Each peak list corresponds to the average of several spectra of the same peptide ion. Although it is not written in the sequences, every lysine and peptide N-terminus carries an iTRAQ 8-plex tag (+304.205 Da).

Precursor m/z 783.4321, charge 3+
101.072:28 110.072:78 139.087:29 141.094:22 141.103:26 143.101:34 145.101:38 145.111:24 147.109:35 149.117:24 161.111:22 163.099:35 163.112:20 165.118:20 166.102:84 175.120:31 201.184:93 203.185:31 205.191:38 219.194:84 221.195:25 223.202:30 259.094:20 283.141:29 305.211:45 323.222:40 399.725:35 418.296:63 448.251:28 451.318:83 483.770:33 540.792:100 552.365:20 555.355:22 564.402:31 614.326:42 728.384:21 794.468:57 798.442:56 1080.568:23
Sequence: LHGGEPANFLDVGGGATK
Estimated confidence: 0.99
Runners-up: none
Modified residues: only the fixed ones
Chemical formula: C90[13C]14H166N28[15N]2O31
Calculated monoisotopic mass: 2347.2746 Da
Explained intensity: 46%
Cleavages seen: 11 of 17
Protein match: Succinate--CoA ligase [ADP-forming] subunit beta (sucC, P0A836)
Position in protein: 278-295
Ion assignments: 540.792: b8^2+, 451.318: y1, 110.072: imm H, 418.296: b1, 794.468: y6, 798.442: b5, 305.211: whole tag, 614.326: b9^2+, 399.725: b5^2+, 483.770: b7^2+, 283.141: PAN internal, 448.251: b6^2+, 1080.568: b8, 555.355: b2, 728.384: b11^2+, 552.365: y2

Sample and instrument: In terms of species, the sample is from Escherichia coli. Precursor fragmentation: HCD.